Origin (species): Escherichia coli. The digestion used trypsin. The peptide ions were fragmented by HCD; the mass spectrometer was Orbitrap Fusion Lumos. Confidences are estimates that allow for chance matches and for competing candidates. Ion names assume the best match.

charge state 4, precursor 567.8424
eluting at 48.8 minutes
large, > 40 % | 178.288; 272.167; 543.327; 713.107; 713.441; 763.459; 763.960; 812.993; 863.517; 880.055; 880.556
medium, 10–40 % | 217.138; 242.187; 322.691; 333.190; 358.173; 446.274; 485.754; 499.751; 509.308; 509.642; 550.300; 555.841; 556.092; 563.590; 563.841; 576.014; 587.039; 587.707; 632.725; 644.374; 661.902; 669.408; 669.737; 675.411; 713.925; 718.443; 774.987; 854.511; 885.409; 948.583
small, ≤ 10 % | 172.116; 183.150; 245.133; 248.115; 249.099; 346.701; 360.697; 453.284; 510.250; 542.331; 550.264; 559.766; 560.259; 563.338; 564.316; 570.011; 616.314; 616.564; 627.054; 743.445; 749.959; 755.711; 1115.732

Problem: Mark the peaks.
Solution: {"y3+": 333.190, "y4+": 446.274, "y5+": 543.327, "y5++": 272.167, "y6+": 644.374, "y6++": 322.691, "y7+": 743.445, "y12++": 661.902, "y13++": 718.443, "y14++": 774.987, "y16++": 880.055, "y16+++": 587.039, "y17++": 948.583, "y17+++": 632.725, "y18+++": 675.411, "y19+++": 713.107, "b2+": 245.133, "b4+": 510.250, "b6++": 360.697, "b12++": 713.925, "b13++": 763.459, "b13+++": 509.308, "b14++": 812.993, "b14+++": 542.331, "b15++": 863.517, "b15+++": 576.014, "b15-H2O++": 854.511, "a2+": 217.138, "precursor-H2O++++": 563.338, "precursor-NH3++++": 563.590, "b13+++ M+1": 509.642, "precursor-NH3++++ M+1": 563.841, "y19+++ M+1": 713.441, "b13++ M+1": 763.960, "y16++ M+1": 880.556}

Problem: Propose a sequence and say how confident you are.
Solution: MLQHPILINRPIVVTPLGTR
Certainty: confident

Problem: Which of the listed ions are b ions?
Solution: b2, b4, b6, b12, b13, b14 and b15.

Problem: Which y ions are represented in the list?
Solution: y3, y4, y5, y6, y7, y12, y13, y14, y16, y17, y18 and y19.